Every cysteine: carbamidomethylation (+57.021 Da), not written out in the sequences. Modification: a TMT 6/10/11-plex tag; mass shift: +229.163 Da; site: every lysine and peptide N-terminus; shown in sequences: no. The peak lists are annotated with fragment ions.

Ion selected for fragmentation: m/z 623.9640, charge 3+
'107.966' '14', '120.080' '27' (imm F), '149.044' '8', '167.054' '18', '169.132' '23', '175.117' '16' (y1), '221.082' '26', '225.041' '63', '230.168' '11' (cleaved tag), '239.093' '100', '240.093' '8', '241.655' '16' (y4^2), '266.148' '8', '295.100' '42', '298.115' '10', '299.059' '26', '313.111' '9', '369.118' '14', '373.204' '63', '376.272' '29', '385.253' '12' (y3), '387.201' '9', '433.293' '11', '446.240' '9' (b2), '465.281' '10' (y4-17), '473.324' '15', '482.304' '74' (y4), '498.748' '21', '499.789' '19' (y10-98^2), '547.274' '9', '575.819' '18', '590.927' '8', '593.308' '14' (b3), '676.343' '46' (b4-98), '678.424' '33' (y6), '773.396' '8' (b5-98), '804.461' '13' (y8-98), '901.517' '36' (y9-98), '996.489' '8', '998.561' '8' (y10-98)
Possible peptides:
1. ESFT[+79.9663]PPGS[+79.9663]PVPPLR - 99%
Chemical formula: C76[13C]4H127N18[15N]O28P2 | Precursor mass error: +1.3 ppm | Backbone bonds with an ion: 6 of 13 | From protein: Tumor protein D52 isoform X1 (tpd52, A0A8M2B6H9) | Position in protein: 29-42 | Measured neutral mass: 1868.870 Da | Residues whose order the peaks leave open: E1-S2, T4-S8, P9-V10, P12-L13

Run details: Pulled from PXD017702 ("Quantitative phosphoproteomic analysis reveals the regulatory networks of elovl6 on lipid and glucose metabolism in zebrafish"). Sample source (organism): Danio rerio. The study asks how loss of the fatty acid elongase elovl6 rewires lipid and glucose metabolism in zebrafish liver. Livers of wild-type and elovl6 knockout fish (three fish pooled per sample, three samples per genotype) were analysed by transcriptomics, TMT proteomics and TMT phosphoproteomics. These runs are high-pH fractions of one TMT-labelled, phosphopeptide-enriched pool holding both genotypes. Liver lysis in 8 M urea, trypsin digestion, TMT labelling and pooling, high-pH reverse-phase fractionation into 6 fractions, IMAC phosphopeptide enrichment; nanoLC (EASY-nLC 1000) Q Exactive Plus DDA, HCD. Recorded for this sample: material: liver; extract: IMAC phosphopeptide enrichment; tmt mix: wild type and elovl6 knockout livers. The enzyme used for digestion was trypsin. Note that the data were acquired on Q Exactive Plus with HCD fragmentation.